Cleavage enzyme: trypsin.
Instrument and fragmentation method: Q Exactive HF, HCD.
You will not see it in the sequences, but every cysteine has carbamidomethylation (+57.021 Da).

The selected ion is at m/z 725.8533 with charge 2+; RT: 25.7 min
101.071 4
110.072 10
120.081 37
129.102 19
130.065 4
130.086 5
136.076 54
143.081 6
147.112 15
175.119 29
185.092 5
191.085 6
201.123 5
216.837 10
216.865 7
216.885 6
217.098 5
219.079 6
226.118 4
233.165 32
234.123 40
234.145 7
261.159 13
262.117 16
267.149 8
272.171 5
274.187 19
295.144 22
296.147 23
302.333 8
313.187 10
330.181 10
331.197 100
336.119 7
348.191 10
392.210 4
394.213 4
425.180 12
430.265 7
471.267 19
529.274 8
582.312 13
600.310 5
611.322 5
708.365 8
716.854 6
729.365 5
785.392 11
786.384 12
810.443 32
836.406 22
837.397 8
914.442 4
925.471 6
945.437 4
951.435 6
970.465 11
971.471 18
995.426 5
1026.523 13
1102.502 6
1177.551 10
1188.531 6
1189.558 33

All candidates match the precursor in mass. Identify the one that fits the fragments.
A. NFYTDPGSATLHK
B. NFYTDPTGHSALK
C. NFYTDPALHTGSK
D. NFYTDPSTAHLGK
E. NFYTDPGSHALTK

C
Compare the matched b and y ions: 6 for A, 6 for B, 9 for C, 6 for D and 6 for E.

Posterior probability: 99%
Ions assigned: 110.072: imm(H), 120.081: imm(F), 129.102: y1-H2O, 130.086: y1-NH3, 136.076: imm(Y), 147.112: y1, 234.123: a2, 234.145: y2, 262.117: b2, 348.191: y7-H2O++, 392.210: y4, 425.180: b3, 529.274: y5, 810.443: y8, 925.471: y9, 1026.523: y10